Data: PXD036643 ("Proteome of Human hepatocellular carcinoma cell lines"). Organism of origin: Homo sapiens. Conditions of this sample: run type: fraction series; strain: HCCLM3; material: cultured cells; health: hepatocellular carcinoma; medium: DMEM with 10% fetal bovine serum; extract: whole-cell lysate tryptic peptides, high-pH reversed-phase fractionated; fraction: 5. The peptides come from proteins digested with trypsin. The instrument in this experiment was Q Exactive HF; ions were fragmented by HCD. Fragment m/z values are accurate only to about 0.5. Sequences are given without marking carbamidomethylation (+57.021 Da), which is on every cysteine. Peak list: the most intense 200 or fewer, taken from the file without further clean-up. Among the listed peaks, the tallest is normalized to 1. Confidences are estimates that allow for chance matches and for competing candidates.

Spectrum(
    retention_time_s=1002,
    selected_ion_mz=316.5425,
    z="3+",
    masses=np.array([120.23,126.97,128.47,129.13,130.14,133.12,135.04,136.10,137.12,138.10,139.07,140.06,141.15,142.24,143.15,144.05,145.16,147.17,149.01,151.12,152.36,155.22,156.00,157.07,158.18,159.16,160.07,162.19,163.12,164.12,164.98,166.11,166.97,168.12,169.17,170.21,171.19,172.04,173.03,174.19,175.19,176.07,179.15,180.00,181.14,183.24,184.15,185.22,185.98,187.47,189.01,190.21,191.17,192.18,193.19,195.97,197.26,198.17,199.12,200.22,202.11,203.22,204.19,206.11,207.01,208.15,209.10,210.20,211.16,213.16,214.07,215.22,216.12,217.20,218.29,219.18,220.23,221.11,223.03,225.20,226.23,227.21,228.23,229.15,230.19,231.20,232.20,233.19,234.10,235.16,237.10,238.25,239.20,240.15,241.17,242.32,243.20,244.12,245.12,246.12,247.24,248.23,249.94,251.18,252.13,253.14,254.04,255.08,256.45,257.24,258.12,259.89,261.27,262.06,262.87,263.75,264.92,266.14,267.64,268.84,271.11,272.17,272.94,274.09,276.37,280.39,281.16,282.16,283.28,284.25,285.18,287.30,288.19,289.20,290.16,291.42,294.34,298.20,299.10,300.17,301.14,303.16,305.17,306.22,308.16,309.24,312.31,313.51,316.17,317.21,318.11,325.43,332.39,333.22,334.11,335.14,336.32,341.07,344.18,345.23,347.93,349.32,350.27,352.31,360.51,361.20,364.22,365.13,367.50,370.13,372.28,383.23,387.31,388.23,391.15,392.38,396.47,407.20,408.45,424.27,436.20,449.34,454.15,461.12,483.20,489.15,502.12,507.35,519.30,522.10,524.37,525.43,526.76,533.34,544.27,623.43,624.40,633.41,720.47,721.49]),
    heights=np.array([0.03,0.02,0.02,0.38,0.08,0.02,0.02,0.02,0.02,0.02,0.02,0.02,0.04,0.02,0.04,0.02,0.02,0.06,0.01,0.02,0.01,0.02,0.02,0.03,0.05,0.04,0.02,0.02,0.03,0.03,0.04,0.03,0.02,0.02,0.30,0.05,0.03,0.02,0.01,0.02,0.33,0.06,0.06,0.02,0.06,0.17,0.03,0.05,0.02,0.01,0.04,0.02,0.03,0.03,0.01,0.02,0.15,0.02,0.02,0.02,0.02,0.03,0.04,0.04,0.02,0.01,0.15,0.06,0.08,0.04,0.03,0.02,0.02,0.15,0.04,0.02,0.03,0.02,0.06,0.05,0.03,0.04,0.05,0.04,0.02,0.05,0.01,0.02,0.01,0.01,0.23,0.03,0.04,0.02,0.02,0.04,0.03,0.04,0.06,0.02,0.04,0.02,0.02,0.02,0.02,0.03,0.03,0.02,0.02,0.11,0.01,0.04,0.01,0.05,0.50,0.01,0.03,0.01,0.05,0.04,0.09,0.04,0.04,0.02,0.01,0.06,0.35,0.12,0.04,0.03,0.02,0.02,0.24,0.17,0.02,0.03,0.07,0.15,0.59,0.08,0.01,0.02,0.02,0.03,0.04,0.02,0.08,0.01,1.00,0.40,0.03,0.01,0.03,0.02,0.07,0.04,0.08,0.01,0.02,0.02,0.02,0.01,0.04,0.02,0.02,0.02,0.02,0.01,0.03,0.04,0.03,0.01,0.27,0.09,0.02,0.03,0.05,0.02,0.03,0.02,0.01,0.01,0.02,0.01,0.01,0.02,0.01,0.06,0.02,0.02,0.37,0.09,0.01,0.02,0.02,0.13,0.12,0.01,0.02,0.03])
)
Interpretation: KVPVHVIR
Estimated probability: 0.99
Modifications: none | Monoisotopic mass: 946.6076 Da | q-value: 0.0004 | Observed mass: 946.606 Da | Peptide ends: one end was not made by the enzyme | Order taken from the database: K1-V2
Peak identities: {"262.87": "y4++", "524.37": "y4", "281.16": "b5++", "175.19": "y1", "387.31": "y3", "288.19": "y2", "623.43": "y5", "525.43": "y4 M+1", "388.23": "y3 M+1", "211.16": "b2-NH3", "312.31": "y5++", "507.35": "y4-NH3", "228.23": "b2", "720.47": "y6"}